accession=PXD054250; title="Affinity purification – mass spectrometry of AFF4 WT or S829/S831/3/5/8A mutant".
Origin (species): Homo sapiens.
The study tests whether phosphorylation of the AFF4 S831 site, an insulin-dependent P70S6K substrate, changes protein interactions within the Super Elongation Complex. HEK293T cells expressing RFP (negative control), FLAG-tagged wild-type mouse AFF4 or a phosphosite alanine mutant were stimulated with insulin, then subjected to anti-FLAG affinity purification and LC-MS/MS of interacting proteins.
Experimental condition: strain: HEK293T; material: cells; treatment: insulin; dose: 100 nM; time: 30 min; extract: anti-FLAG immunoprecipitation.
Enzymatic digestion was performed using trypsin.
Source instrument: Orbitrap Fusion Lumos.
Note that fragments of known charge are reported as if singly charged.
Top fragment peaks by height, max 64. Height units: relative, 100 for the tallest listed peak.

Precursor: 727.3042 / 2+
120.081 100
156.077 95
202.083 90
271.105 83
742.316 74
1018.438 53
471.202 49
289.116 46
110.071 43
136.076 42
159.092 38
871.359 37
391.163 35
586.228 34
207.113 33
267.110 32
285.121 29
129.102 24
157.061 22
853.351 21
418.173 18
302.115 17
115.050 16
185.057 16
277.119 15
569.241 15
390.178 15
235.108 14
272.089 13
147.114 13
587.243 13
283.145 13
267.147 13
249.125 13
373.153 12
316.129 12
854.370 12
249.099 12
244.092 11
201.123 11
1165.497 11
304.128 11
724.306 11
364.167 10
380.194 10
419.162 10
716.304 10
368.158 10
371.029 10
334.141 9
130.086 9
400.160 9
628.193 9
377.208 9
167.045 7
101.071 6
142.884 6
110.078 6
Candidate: SNSFFEGVDWEH
Conf.: almost certain, 99%
Not ruled out: none close
Mods: none
Elemental formula: C66H84N16O22
Monoisotopic mass: 1452.5946 Da
Precursor error: -0.5 ppm
Share of listed intensity explained: 72%
Bond coverage: 9 of 11
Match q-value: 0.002
Taxon: Homo sapiens
Measured neutral mass: 1452.594 Da
Residues the ladder does not order: S1-N2, G7-V8
Peak assignments:
120.081 100 imm. F
156.077 95 y1
202.083 90 b2
271.105 83 b3-H2O
742.316 74 y6
1018.438 53 y8
471.202 49 y3
289.116 46 b3
110.071 43 imm. H
136.076 42 n/a
159.092 38 imm. W
871.359 37 y7
391.163 35 n/a
586.228 34 y4
207.113 33 SF-CO internal
267.110 32 y2-H2O
285.121 29 y2
129.102 24 n/a
157.061 22 n/a
853.351 21 y7-H2O
418.173 18 b4-H2O
302.115 17 DW internal
115.050 16 n/a
185.057 16 b2-NH3
277.119 15 FE internal
569.241 15 n/a
390.178 15 n/a
235.108 14 SF internal
272.089 13 b3-NH3
147.114 13 n/a
587.243 13 n/a
283.145 13 n/a
267.147 13 n/a
249.125 13 FE-CO internal
373.153 12 n/a
316.129 12 WE internal
854.370 12 n/a
249.099 12 n/a
244.092 11 n/a
201.123 11 n/a
1165.497 11 y9
304.128 11 n/a
724.306 11 y6-H2O
364.167 10 n/a
380.194 10 n/a
419.162 10 b4-NH3
716.304 10 n/a
368.158 10 n/a
371.029 10 n/a
334.141 9 FEG internal
130.086 9 n/a
400.160 9 n/a
628.193 9 n/a
377.208 9 n/a
167.045 7 n/a
101.071 6 n/a
142.884 6 n/a
110.078 6 n/a